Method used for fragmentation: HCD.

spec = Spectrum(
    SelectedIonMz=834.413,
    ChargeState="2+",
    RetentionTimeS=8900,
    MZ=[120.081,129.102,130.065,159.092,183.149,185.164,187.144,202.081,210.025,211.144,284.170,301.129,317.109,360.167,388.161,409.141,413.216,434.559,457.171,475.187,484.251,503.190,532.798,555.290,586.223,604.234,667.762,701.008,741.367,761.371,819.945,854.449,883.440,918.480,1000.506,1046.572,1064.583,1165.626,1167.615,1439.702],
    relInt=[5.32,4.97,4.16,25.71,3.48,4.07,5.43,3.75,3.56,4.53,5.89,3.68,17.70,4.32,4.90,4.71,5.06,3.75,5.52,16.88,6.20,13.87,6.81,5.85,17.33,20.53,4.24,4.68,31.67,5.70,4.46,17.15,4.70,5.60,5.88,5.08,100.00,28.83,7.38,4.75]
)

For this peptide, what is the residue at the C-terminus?
Lysine, K.

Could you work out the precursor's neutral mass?
First m/z − 1.00728, then × 2: 1666.811 Da.

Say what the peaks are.
y1-H2O+ 129.102 | Imm-W 159.092 | internal PI-CO 183.149 | internal SGG 202.081 | internal PI 211.144 | y2+ 284.170 | internal GGW 301.129 | b4+ 317.109 | internal SGGW 388.161 | y3+ 413.216 | y4+ 484.251 | b5+ 503.190 | y9++ 532.798 | y5+ 555.290 | b6-H2O+ 586.223 | b6+ 604.234 | y6+ 741.367 | b14++ 761.371 | y7+ 854.449 | y9-H2O+ 1046.572 | y9+ 1064.583 | y10+ 1165.626

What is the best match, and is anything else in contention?
DSGGWTPIIWAAEHK
ID confidence: almost certain, 99%
Other contenders: none found

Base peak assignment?
m/z 1064.583 is assigned as y9+, that is, the last 9 residues (PIIWAAEHK), charge 1+.